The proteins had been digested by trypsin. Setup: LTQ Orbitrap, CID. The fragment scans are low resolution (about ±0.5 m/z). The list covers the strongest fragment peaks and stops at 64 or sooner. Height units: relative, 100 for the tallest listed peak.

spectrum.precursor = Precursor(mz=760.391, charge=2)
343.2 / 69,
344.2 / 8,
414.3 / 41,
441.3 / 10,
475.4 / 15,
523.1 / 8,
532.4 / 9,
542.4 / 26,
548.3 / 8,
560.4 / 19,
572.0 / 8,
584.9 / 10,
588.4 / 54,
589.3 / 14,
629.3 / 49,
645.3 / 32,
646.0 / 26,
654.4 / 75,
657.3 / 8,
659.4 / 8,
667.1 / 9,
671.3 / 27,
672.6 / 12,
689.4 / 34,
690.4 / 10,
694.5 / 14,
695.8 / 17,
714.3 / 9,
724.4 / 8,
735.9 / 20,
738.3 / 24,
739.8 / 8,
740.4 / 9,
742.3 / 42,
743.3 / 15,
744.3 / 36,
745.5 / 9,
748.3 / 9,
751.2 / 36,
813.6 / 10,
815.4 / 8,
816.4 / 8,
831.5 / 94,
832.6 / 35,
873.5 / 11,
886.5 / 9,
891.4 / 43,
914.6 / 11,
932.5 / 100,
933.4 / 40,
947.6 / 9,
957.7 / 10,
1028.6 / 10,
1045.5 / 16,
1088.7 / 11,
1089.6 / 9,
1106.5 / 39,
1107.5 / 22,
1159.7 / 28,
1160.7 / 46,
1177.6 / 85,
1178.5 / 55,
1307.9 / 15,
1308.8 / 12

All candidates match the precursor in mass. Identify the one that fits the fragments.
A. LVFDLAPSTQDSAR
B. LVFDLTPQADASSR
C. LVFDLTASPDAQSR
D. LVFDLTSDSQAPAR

Candidate D: LVFDLTSDSQAPAR.

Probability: 0.99
Fragment matches:
343.2  y3
414.3  y4
475.4  b4
523.1  y10²⁺
542.4  y5
560.4  a5
588.4  b5
589.3  b5 isotope
629.3  y6
654.4  y12²⁺
671.3  b6-H2O
689.4  b6
690.4  b6 isotope
744.3  y7
745.5  y7 isotope
751.2  prec-H2O²⁺
831.5  y8
832.6  y8 isotope
873.5  b8-H2O
891.4  b8
932.5  y9
933.4  y9 isotope
1028.6  y10-NH3
1045.5  y10
1106.5  b10
1107.5  b10 isotope
1159.7  b11-H2O
1160.7  y11
1177.6  b11
1178.5  b11 isotope